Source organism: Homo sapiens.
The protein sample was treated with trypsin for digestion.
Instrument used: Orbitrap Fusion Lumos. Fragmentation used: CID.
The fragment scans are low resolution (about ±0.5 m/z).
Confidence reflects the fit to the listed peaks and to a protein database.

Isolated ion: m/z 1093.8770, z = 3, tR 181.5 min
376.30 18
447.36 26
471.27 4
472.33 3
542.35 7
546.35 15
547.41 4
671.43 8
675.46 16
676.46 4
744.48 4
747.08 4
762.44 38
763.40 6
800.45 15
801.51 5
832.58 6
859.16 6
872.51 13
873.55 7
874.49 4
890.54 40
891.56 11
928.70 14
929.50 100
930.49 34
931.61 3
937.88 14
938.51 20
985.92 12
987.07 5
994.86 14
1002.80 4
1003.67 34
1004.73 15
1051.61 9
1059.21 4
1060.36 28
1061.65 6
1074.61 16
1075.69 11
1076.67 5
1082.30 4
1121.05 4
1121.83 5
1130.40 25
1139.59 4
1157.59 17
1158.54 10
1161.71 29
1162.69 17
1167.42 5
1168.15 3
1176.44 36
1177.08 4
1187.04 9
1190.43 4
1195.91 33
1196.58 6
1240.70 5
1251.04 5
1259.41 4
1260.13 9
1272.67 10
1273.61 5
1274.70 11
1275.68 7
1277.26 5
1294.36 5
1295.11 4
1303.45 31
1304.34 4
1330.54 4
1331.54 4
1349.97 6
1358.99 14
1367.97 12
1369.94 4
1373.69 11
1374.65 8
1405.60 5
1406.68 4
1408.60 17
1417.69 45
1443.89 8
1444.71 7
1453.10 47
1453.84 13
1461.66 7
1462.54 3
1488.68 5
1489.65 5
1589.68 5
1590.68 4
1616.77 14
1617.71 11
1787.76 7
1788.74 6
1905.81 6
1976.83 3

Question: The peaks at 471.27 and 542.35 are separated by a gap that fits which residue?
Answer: The distance between the peaks is 71.08, which fits the residue mass of alanine (A), 71.04.

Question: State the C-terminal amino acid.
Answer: Residue: lysine (K).

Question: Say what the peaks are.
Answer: 376.30 y1; 447.36 y2; 471.27 b2; 542.35 b3; 546.35 y3; 547.41 y3 M+1; 671.43 b4; 675.46 y4; 676.46 y4 M+1; 744.48 y5-H2O; 747.08 y12²⁺; 762.44 y5; 763.40 y5 M+1; 800.45 b5; 801.51 b5 M+1; 832.58 y14²⁺; 872.51 y6-H2O; 890.54 y6; 891.56 y6 M+1; 929.50 b6; 930.49 b6 M+1; 937.88 b15²⁺; 1003.67 y7; 1060.36 b17²⁺; 1074.61 y8; 1075.69 y8 M+1; 1139.59 b8-H2O; 1157.59 b8; 1158.54 b8 M+1; 1161.71 y9; 1162.69 y9 M+1; 1176.44 y20²⁺; 1187.04 b20-H2O²⁺ or b20-NH3²⁺; 1195.91 b20²⁺; 1240.70 y21²⁺; 1272.67 b9; 1273.61 b9 M+1; 1274.70 y10; 1275.68 y10 M+1; 1303.45 b22²⁺; 1367.97 b23²⁺; 1373.69 b10; 1374.65 b10 M+1; 1453.10 b25²⁺; 1461.66 y25²⁺; 1488.68 b11; 1489.65 b11 M+1; 1616.77 b12; 1617.71 b12 M+1; 1787.76 b14; 1788.74 b14 M+1

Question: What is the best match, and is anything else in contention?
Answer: (+229.16)-QLAEEEPMDTDQGNSMLSAIQSEVAK(+229.16)
P(correct): 99%
Could also be: none found

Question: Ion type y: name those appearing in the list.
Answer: y1, y2, y3, y4, y5, y6, y7, y8, y9, y10, y12, y14, y20, y21 and y25.

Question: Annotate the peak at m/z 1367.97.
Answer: At m/z 1367.97 the ion is b23²⁺, which denotes the first 23 residues (QLAEEEPMDTDQGNSMLSAIQSE), charge 2+.

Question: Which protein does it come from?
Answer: Ubiquitin carboxyl-terminal hydrolase isozyme L5 (UCHL5, Q9Y5K5), residues 241 to 266.

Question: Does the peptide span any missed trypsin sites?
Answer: Missed cleavages: none.